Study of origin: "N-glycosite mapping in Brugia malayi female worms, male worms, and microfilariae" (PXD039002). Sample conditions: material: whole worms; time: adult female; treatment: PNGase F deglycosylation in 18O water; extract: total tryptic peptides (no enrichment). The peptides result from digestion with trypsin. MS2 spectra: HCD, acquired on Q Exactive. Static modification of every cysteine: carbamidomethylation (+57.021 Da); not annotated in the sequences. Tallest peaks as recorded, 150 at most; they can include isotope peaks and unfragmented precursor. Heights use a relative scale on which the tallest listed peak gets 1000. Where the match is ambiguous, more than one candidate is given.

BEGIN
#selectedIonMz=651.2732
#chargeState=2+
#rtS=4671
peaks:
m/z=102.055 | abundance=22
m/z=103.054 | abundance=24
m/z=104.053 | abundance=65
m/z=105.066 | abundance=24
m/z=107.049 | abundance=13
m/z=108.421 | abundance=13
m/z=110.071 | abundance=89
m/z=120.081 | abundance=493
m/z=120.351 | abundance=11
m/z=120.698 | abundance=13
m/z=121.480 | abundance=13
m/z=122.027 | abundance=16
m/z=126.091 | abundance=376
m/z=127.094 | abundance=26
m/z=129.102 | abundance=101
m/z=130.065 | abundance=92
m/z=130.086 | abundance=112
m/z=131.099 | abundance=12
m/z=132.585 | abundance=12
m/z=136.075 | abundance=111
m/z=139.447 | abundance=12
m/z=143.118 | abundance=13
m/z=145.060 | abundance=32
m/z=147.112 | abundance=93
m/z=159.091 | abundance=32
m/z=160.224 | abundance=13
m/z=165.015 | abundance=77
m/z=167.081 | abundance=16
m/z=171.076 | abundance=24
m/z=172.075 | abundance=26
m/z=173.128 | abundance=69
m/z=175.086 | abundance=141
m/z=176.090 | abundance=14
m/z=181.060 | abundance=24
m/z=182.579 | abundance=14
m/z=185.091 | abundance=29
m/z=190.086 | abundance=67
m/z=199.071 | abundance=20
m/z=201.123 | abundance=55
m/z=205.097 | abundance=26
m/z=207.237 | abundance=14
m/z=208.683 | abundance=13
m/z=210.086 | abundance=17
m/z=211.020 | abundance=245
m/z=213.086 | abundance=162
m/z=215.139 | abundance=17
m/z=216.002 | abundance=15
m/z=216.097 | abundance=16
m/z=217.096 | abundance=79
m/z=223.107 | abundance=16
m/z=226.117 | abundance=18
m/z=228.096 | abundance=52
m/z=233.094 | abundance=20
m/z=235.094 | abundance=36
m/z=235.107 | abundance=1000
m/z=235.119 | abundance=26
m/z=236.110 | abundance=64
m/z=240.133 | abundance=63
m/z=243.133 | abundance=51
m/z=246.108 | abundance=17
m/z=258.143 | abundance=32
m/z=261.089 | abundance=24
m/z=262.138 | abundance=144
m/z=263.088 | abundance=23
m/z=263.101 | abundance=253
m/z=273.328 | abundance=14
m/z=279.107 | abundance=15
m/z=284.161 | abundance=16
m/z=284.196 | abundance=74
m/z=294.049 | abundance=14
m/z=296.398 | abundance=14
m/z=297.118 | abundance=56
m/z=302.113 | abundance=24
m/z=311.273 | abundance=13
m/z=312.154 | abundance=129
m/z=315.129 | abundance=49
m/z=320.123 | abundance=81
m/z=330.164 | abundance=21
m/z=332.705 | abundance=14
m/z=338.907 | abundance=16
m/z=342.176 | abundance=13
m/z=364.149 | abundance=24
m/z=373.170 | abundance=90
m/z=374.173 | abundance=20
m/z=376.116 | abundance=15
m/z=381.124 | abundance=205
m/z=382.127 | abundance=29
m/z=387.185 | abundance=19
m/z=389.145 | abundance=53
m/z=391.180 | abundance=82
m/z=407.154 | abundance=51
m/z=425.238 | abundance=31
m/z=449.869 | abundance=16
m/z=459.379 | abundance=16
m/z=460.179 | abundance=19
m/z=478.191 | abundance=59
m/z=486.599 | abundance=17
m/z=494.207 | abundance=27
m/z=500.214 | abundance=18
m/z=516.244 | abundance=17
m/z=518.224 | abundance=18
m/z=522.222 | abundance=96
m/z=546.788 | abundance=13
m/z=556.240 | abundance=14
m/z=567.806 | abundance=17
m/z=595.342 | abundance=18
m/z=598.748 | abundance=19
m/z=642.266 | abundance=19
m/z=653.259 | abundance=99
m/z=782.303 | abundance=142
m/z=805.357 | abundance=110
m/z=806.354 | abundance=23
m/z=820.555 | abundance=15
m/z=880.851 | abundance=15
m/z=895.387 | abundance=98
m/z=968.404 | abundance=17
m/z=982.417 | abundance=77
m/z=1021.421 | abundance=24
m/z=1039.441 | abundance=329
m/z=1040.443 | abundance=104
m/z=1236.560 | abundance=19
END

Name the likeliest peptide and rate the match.
DFGSLEMMEDK
Match probability: 99%

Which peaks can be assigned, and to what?
102.055: imm. E; 104.053: imm. M; 120.081: imm. F; 129.102: y1-H2O; 130.086: y1-NH3; 145.060: int(GS); 147.112: y1; 173.128: int(SL-CO); 201.123: int(SL); 205.097: int(FG); 215.139: int(LE-CO); 233.094: int(EM-CO); 235.094: int(MM-CO); 235.107: a2; 236.110: a2 13C; 240.133: int(GSL-H2O); 243.133: int(LE); 258.143: int(GSL); 261.089: int(EM); 262.138: y2; 263.088: int(MM); 263.101: b2; 302.113: b3-H2O; 312.154: int(SLE-H2O); 320.123: b3; 330.164: int(SLE); 373.170: y3-H2O; 374.173: int(LEM); 376.116: int(MED); 387.185: int(GSLE); 389.145: b4-H2O; 391.180: y3; 407.154: b4; 522.222: y4; 642.266: p-H2O²⁺; 653.259: y5; 782.303: y6; 895.387: y7; 982.417: y8; 1021.421: y9-H2O; 1039.441: y9; 1040.443: y9 13C

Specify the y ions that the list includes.
y1, y2, y3, y4, y5, y6, y7, y8 and y9.

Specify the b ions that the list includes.
b2, b3 and b4.

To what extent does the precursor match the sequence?
From the calculated m/z, 651.2730, an error of +0.2 ppm follows.